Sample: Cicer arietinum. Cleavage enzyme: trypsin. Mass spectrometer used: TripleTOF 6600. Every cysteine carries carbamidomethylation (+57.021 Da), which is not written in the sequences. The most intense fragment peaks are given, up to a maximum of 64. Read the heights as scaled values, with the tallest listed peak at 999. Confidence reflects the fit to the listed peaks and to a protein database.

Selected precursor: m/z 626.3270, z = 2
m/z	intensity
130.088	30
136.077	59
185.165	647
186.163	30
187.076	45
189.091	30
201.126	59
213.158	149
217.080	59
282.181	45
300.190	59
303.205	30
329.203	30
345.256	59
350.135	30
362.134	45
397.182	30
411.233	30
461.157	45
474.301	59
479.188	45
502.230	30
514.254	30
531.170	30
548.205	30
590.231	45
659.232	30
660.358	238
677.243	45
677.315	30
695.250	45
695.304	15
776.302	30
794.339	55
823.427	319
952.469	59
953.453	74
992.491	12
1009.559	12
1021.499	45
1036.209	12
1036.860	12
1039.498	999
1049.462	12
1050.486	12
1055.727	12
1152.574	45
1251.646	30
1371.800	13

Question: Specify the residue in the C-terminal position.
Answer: Residue: lysine (K).

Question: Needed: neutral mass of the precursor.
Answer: By the relation M = (m/z − 1.00728) × 2, M is 1250.639 Da.

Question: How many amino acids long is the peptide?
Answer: It contains 11 residues.

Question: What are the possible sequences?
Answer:
1. VISEYGEEVVK (99%)

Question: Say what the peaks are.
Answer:
y1-NH3: 130.088
immonium Y: 136.077
a2: 185.165
b2: 213.158
b3-H2O: 282.181
b3: 300.190
y3: 345.256
EYG internal: 350.135
y4: 474.301
y6: 660.358
y7: 823.427
y8: 952.469
y9-H2O: 1021.499
y9: 1039.498
y10: 1152.574
precursor: 1251.646

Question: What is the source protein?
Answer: Probable 2-oxoglutarate-dependent dioxygenase At3g111800 (LOC101512288, A0A1S2Z356), residues 171 to 181.

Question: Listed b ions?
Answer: b2 and b3.

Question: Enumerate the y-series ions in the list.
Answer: y3, y4, y6, y7, y8, y9 and y10.

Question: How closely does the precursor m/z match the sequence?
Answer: Theory gives m/z 626.3270; the error is then 0.0 ppm.